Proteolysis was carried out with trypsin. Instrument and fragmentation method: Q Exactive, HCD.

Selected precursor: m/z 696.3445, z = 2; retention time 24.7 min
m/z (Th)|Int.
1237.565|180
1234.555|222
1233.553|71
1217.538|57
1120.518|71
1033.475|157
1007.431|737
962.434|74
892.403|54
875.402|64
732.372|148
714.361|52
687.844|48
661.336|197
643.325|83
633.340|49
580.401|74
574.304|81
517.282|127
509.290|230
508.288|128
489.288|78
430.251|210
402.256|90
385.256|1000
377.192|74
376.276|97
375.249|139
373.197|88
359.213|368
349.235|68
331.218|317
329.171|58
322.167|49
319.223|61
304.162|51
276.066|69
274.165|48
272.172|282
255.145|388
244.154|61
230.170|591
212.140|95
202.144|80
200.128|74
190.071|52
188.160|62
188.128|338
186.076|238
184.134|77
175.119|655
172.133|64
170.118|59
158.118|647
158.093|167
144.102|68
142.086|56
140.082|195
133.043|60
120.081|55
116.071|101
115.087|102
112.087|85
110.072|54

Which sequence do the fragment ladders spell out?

The precursor appears at m/z 696.3445 with charge 2+; its neutral mass is 1390.674 Da.

The y series goes from the C-terminus, and its starting value is water plus a proton (19.018):
y1 175.119: +156.101 = R
y2 272.172: +97.053 = P
y3 385.256: +113.084 = L/I
y? 875.402: +490.146 = an unassigned stretch
y? 962.434: +87.032 = S
y? 1033.475: +71.041 = A
From the end of the y ladder to the whole peptide (MH+): 358.21 = E with the terminal +229.16

Here is the b series, read from the N-terminus and starting from a proton (1.007):
b1 359.213: +358.206 = E with the terminal +229.16
b2 430.251: +71.038 = A
b3 517.282: +87.031 = S
b4 574.304: +57.022 = G
b5 661.336: +87.032 = S
b6 732.372: +71.036 = A
b7 892.403: +160.031 = C(+57.02)
b8 1007.431: +115.028 = D
b9 1120.518: +113.087 = L/I
Last b ion to MH+ minus water: 253.15 = a gap (could be P + R, in either order)

Matched to (tmt)-EASGSAC(cam)DLPR, 1390.671 Da calc. The mass differences alone cannot distinguish L from I.

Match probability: 99%
Peak annotations: Imm-R-17 (112.087), Imm-C(cam) (133.043), y1-17 (158.093), y1 (175.119), intact tag (230.170), y2-17 (255.145), y2 (272.172), int(C(cam)D) (276.066), a1 (331.218), b1 (359.213), y3 (385.256), a2 (402.256), b2 (430.251), a3 (489.288), b3 (517.282), b4 (574.304), a5 (633.340), b5-18 (643.325), b5 (661.336), b6-18 (714.361), b6 (732.372), y8 (875.402), b7 (892.403), y9 (962.434), b8 (1007.431), y10 (1033.475), b9 (1120.518)